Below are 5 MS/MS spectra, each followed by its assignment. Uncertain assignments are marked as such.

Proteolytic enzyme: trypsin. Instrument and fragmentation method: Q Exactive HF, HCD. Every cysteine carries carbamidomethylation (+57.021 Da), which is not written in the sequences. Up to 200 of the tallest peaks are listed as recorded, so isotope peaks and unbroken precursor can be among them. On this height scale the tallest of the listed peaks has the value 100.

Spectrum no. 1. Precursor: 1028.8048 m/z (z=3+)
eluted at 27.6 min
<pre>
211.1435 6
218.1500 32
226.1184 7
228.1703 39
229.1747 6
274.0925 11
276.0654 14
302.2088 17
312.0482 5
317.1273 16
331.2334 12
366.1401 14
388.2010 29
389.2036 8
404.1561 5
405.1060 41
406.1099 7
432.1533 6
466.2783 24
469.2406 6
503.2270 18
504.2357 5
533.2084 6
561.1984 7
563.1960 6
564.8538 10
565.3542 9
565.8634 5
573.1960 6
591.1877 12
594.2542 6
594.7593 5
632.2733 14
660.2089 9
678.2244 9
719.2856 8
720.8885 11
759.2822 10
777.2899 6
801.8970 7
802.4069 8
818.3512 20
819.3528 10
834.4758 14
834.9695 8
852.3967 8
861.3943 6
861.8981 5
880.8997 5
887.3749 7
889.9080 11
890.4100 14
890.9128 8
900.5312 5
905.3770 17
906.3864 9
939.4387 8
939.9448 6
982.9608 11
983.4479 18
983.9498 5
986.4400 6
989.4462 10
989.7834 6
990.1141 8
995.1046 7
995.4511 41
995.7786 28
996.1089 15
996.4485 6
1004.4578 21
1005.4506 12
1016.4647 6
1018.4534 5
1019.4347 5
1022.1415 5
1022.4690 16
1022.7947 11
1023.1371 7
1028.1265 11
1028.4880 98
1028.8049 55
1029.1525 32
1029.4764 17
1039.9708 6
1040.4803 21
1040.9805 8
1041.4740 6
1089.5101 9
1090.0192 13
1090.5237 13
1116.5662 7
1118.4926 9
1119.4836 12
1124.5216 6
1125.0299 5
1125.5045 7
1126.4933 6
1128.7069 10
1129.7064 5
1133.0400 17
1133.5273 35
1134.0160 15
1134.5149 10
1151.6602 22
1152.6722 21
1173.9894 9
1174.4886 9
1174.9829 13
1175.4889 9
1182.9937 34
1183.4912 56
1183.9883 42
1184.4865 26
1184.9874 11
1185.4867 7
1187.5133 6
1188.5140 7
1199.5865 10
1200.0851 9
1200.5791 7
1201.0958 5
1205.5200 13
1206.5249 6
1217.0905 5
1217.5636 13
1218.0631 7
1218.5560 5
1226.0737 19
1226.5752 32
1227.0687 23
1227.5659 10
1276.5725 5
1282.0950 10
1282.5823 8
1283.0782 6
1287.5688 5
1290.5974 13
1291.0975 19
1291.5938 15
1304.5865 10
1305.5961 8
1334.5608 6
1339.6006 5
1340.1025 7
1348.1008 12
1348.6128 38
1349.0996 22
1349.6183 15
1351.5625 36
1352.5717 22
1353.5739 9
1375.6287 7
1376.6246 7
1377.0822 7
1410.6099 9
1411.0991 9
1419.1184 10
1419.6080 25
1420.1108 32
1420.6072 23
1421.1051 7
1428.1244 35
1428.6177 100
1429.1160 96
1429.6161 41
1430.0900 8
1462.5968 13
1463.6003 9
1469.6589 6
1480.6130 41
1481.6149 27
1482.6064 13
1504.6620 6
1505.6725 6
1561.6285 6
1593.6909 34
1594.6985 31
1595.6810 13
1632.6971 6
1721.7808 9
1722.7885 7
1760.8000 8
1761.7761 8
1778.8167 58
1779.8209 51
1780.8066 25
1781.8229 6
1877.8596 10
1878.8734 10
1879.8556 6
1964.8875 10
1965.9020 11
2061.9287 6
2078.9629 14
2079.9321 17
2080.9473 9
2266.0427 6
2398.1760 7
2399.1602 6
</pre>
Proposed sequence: not identified
Observed mass: 3083.393 Da

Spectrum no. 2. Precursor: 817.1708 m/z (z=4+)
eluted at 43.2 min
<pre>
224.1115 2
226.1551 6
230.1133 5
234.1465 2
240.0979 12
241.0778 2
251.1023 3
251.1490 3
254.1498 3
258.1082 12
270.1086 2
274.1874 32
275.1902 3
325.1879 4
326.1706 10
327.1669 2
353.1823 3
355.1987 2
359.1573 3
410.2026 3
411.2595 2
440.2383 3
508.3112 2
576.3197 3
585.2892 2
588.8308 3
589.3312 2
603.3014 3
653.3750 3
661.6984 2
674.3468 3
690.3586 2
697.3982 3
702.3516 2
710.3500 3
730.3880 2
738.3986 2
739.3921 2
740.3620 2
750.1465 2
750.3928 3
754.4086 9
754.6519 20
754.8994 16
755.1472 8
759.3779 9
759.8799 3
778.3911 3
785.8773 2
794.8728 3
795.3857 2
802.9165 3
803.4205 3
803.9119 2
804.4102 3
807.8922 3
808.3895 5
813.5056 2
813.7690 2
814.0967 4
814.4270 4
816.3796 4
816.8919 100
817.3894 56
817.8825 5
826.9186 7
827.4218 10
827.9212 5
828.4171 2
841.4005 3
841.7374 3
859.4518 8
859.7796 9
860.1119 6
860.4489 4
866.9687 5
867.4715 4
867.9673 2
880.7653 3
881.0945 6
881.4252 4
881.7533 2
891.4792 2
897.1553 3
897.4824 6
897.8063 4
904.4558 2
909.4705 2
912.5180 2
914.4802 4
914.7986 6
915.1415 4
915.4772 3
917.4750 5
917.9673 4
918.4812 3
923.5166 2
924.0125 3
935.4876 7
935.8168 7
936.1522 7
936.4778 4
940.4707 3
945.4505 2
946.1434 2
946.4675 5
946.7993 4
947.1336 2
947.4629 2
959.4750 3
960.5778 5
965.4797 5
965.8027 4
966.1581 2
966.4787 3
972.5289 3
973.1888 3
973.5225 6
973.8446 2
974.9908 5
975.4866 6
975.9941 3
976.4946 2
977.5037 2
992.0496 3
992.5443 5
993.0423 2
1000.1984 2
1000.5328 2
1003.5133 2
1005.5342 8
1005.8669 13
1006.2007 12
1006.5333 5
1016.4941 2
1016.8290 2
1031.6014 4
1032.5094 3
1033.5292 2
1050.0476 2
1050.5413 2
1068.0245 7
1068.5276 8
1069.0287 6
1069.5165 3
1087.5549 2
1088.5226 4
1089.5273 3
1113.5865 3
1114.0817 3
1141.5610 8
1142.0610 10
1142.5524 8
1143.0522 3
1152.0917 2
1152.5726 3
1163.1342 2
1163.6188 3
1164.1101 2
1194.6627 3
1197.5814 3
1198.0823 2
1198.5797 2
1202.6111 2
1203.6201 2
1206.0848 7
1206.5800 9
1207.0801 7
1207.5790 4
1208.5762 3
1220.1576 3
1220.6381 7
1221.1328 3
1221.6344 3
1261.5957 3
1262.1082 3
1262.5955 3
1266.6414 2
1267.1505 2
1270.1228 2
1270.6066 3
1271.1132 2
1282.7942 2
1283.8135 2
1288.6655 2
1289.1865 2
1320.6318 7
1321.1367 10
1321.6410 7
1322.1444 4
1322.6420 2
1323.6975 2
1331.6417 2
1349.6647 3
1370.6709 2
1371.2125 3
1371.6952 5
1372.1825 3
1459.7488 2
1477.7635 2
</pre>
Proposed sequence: SYPLDIHS(fo)VQDHLKELADRYAIVANDVR
Assignment confidence: 80%
Observed mass: 3264.654 Da
Explained peaks: 274.1874 is y2 +VR | 588.8308 is y10^2 | 738.3986 is y13^2 +LAD | 802.9165 is y14^2 +E | 866.9687 is y15^2 +K | 923.5166 is y16^2 +L | 992.0496 is y17^2 +H | 661.6984 is y17^3 | 1113.5865 is y19^2 +QD | 1163.1342 is y20^2 +V | 1220.6381 is y21^2 +S(fo) | 814.0967 is y21^3 | 1289.1865 is y22^2 +H | 897.4824 is y23^3 +I | 1459.7488 is y25^2 +LD | 973.5225 is y25^3 | 730.3880 is y25^4 | 754.6519 is y26^4 +P | 251.1023 is b2 +SY | 827.4218 is b21^3 | 1003.5133 is y9-17 | 808.3895 is b7-18 | 1288.6655 is b22-17^2 | 326.1706 is PLD internal | 576.3197 is PLDIH internal | 275.1902 is y2 13C | 589.3312 is y10^2 13C | 754.8994 is y26^4 13C | 755.1472 is y26^4 13C2 | 803.4205 is y14^2 13C | 814.4270 is y21^3 13C | 867.4715 is y15^2 13C | 867.9673 is y15^2 13C2 | 924.0125 is y16^2 13C | 992.5443 is y17^2 13C | 993.0423 is y17^2 13C2 | 1114.0817 is y19^2 13C | 1221.1328 is y21^2 13C | 1221.6344 is y21^2 13C2

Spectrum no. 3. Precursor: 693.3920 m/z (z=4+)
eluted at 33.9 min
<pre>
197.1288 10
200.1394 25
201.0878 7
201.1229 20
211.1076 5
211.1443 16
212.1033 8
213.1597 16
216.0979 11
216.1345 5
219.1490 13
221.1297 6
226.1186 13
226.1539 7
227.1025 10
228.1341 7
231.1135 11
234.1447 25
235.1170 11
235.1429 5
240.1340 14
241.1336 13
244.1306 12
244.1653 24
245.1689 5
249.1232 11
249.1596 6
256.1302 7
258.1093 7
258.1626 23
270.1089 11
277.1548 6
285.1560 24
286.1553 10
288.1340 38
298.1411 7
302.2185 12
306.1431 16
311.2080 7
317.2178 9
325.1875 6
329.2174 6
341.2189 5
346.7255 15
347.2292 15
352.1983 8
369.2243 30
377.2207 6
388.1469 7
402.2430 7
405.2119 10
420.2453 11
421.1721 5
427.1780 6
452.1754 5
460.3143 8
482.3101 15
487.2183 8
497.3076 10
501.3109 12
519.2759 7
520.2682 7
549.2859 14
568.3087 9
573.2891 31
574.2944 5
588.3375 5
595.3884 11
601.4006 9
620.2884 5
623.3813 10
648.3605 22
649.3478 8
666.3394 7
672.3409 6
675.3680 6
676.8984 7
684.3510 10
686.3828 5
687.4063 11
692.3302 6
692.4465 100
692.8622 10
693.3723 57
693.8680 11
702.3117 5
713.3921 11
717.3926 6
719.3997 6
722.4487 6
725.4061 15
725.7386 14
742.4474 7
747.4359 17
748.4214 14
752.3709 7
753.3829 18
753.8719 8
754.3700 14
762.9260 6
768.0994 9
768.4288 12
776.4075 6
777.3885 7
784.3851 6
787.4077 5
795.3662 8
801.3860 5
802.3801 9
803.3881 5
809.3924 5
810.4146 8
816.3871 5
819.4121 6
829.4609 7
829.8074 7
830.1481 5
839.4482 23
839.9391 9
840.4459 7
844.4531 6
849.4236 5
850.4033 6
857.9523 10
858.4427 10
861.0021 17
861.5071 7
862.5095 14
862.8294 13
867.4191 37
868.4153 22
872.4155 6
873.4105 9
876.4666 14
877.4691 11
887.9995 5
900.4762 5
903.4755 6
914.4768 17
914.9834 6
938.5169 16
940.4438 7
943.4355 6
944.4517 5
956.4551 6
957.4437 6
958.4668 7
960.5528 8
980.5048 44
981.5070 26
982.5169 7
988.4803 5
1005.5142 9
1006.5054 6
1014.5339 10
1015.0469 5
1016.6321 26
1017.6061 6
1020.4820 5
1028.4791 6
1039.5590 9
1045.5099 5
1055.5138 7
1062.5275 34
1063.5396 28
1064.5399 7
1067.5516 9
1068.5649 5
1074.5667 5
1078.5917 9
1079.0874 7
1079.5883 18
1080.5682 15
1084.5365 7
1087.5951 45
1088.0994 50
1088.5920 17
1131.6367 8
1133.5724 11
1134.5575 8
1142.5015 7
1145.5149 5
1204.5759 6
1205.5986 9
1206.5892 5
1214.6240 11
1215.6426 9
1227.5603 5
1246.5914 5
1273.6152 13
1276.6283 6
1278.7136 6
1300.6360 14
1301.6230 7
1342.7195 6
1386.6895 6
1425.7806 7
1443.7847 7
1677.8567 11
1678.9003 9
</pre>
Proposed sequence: GQVLAKPGSIK(me)PHTKFESEVYILSK
Assignment confidence: 70%
Lower-ranked matches: GQVLAK(me)PGSIKPHTKFESEVYILSK (10%)
Observed mass: 2769.539 Da
Explained peaks for the leading candidate: 234.1447 is y2 +SK | 347.2292 is y3 +L | 460.3143 is y4 +I | 623.3813 is y5 +Y | 722.4487 is y6 +V | 938.5169 is y8 +SE | 1067.5516 is y9 +E | 1214.6240 is y10 +F | 1342.7195 is y11 +K | 1443.7847 is y12 +T | 1677.8567 is y14 +PH | 839.4482 is y14^2 | 1087.5951 is y19^2 | 725.4061 is y19^3 | 768.0994 is y20^3 +K | 829.4609 is y22^3 +LA | 862.5095 is y23^3 +V | 285.1560 is b3 +GQV | 960.5528 is b18^2 | 216.1345 is y2-18 | 329.2174 is y3-18 | 1425.7806 is y12-18 | 713.3921 is y12-18^2 | 1078.5917 is y19-18^2 | 725.7386 is y19^3 13C | 768.4288 is y20^3 13C | 1079.0874 is y19-18^2 13C | 1088.0994 is y19^2 13C | 1088.5920 is y19^2 13C2

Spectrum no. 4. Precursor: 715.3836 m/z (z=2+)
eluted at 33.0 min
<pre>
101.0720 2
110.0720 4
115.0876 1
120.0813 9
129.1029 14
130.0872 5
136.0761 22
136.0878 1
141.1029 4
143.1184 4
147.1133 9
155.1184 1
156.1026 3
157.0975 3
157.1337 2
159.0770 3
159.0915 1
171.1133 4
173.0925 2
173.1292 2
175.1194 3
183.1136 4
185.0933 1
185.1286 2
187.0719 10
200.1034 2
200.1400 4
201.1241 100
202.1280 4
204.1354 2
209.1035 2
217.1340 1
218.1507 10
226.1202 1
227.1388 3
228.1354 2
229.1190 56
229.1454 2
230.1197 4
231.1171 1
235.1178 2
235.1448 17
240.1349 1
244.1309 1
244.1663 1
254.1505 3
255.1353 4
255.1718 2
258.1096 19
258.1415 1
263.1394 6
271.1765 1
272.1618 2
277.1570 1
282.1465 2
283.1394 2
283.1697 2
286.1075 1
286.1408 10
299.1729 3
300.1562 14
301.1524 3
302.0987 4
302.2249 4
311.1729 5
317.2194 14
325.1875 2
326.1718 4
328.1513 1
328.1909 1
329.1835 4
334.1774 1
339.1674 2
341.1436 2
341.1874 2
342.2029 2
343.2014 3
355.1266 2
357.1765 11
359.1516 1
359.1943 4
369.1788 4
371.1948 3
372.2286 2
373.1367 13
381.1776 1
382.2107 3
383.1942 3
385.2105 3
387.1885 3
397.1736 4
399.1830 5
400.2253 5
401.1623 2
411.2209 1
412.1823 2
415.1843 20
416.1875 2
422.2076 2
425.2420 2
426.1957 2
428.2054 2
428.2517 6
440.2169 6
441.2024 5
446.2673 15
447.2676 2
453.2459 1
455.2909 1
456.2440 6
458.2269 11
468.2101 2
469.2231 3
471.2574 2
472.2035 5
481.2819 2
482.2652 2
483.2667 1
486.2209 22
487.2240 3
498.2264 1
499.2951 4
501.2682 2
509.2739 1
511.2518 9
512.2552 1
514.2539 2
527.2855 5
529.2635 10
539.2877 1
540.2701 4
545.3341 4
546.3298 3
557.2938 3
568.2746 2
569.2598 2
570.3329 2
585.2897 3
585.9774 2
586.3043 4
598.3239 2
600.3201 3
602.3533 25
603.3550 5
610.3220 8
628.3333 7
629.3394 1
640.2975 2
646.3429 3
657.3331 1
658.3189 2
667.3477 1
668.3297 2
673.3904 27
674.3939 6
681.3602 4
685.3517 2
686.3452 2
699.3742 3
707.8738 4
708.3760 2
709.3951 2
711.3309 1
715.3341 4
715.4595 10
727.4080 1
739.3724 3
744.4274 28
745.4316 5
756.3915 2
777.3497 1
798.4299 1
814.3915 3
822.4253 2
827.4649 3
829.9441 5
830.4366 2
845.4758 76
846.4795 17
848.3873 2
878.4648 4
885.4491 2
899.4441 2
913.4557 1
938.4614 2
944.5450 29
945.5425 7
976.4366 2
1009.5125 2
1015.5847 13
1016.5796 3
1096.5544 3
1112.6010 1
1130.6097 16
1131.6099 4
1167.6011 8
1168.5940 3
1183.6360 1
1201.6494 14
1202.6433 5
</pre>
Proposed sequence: unassigned
Observed mass: 1428.753 Da

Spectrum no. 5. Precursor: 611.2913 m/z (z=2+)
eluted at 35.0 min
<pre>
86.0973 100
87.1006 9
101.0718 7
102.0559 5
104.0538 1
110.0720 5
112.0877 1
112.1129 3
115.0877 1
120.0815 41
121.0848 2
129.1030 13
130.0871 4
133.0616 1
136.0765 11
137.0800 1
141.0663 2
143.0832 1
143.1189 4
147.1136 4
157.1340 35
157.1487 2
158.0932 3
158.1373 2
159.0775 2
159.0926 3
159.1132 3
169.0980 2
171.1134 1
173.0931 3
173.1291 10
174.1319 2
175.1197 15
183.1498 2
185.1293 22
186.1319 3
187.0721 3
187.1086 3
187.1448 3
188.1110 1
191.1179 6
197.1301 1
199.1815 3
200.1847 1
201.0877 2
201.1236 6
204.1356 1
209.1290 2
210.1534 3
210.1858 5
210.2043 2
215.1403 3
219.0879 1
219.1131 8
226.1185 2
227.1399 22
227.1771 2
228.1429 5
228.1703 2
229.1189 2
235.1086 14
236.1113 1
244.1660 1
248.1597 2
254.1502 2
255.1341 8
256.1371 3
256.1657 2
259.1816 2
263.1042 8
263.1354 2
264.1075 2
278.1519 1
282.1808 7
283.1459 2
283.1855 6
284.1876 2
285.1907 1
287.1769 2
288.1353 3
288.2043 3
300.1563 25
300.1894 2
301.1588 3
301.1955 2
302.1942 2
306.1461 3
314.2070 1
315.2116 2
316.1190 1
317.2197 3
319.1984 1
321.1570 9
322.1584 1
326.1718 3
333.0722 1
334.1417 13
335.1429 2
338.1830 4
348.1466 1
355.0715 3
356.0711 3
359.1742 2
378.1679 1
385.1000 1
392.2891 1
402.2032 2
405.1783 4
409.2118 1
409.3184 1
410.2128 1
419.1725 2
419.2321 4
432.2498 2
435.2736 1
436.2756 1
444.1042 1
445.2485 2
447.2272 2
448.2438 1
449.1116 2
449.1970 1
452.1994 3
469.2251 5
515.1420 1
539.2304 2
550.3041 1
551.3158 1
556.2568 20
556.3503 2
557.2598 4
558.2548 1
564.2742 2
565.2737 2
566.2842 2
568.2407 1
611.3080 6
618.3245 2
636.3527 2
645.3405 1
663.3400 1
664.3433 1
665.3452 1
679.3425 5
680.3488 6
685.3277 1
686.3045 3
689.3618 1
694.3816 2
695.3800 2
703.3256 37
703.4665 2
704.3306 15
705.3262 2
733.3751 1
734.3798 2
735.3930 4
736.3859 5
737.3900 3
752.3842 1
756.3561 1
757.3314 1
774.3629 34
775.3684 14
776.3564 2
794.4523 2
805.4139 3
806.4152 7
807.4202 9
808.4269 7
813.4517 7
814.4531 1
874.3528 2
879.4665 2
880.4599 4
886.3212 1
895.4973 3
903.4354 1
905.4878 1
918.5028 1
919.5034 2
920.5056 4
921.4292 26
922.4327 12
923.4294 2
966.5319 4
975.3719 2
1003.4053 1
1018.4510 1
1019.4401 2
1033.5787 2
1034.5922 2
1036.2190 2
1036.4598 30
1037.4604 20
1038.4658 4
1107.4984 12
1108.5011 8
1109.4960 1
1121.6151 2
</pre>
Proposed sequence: IADDLAMNMAR as its M+1 isotope
Assignment confidence: 90%
Modified residues: none
Observed mass: 1220.568 Da (M+1 peak)
Order taken from the database: D4-A10
Explained peaks: 175.1197 is y1 +R | 921.4292 is y8 | 1036.4598 is y9 +D | 1107.4984 is y10 +A | 185.1293 is b2 +IA | 300.1563 is b3 +D | 158.0932 is y1-17 | 1018.4510 is y9-18 | 1019.4401 is y9-17 | 157.1340 is a2 | 86.0973 is imm(L/I) | 104.0538 is imm(M) | 112.0877 is imm(R-17) | 87.1006 is imm(L/I) 13C | 158.1373 is a2 13C | 186.1319 is b2 13C | 301.1588 is b3 13C | 922.4327 is y8 13C | 923.4294 is y8 13C2 | 1037.4604 is y9 13C | 1038.4658 is y9 13C2 | 1108.5011 is y10 13C | 1109.4960 is y10 13C2